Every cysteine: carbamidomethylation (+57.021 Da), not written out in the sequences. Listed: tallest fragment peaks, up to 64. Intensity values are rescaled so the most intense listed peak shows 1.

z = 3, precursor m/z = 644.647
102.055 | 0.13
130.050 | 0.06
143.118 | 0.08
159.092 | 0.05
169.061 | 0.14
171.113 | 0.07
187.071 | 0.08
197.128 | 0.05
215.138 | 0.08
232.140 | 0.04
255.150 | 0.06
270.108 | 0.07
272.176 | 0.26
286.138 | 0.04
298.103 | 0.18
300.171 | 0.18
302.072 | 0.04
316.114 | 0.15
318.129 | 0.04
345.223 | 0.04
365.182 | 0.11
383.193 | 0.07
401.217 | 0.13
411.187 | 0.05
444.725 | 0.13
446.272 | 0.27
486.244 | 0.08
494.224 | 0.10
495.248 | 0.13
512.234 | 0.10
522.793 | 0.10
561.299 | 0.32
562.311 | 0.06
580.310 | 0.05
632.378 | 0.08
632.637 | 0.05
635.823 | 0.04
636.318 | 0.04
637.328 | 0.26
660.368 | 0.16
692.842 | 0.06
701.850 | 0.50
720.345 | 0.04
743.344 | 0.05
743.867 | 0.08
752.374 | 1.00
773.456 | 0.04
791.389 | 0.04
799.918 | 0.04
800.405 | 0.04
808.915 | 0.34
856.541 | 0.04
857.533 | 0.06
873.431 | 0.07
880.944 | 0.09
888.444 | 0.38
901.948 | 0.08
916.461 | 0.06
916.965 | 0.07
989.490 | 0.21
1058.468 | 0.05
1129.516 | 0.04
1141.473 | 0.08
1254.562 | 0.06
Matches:
- EGELTENDRDLVDTLGR - 0.99
Molecular formula: C78H130N24O33
Calculated mass: 1930.9232 Da
Bonds covered: 14 of 16
From protein: NAD(P)-dependent oxidoreductase (BSQ49_11065, A0A3S6QWX8)
Position in protein: 253-269
Fragment ions:
232.14,y2
345.22,y3
446.27,y4
561.30,y5
660.37,y6
773.46,y7
522.79,y9²⁺
580.31,y10²⁺
637.33,y11²⁺
701.85,y12²⁺
752.37,y13²⁺
808.92,y14²⁺
873.43,y15²⁺
901.95,y16²⁺
187.07,b2
316.11,b3
692.84,y12-H2O²⁺
743.87,y13-NH3²⁺
799.92,y14-H2O²⁺
800.41,y14-NH3²⁺
169.06,b2-H2O
298.10,b3-H2O
411.19,b4-H2O
512.23,b5-H2O
1141.47,b10-H2O
1254.56,b11-H2O
102.06,a1
143.12,LG-CO internal
171.11,LG internal
197.13,LT-H2O internal
215.14,LT internal

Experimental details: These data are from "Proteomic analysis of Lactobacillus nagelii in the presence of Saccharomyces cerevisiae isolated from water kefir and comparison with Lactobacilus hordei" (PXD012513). Digested with trypsin. Acquisition details: instrument Q Exactive HF, fragmentation HCD.